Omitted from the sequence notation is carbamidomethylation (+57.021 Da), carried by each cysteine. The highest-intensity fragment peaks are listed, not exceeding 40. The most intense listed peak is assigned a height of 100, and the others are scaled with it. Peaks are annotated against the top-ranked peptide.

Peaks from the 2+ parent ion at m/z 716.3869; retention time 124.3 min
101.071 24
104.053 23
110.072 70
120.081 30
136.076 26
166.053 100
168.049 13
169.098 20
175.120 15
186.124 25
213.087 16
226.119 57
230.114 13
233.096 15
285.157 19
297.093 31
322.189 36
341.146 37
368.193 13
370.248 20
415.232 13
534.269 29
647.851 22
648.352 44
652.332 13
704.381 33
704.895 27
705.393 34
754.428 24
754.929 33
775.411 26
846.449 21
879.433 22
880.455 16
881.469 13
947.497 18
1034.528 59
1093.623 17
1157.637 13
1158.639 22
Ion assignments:
- F immonium, 120.081
- y1, 175.120
- b4, 285.157
- y2, 322.189
- y4, 534.269
- y6, 704.381
- y7, 775.411
- y8, 846.449
- y9, 947.497
- y10, 1034.528
Peptide: VGAGISTAAGIPDFR
Confidence: 0.90
Modified residues: none; Theoretical neutral mass: 1430.7518 Da; Mass error: +5.2 ppm; Share of listed intensity explained: 26%; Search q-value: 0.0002; Cleavage: one end was not made by the enzyme; Order not shown by the fragments: V1-G4, G10-I11, P12-D13

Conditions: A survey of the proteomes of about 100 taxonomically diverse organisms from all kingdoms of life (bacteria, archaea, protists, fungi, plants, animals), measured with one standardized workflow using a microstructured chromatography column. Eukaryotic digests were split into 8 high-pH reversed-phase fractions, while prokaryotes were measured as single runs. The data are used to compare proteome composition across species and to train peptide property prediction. Sample details: organism: Gallus gallus; fraction: high-pH fraction 7. Proteolytic enzyme: trypsin. Spectra from Q Exactive, fragmentation method HCD.